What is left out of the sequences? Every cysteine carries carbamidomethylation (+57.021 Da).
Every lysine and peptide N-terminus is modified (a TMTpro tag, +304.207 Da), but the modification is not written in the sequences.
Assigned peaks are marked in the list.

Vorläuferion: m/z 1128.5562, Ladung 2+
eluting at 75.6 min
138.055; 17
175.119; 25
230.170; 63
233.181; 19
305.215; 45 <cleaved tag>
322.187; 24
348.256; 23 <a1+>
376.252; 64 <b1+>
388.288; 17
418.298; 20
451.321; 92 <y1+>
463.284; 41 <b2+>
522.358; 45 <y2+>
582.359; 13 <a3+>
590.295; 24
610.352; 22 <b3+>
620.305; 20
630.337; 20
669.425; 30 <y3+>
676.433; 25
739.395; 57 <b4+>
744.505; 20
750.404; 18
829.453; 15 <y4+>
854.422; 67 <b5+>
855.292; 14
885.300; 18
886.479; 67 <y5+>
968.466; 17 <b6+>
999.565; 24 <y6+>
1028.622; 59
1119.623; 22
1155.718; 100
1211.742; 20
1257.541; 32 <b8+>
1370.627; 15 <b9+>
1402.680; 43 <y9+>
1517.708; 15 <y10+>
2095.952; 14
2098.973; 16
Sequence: ASFEN(+0.98)NCEIGCFAK [99%]
Formula: C85[13C]14H152N20[15N]4O31S2 | Precursor error: +5.8 ppm | Explained intensity: 56% | Bonds covered: 12 of 13 | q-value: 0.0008 | Observed mass: 2255.098 Da | Residues whose order the peaks leave open: C7-E8

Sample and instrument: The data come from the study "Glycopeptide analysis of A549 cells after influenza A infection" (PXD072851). Sample conditions: organism: Homo sapiens; influenza A virus; strain: A549; material: cells; fraction: F14. Peptides were produced with trypsin as the protease. Which fragmentation method? HCD.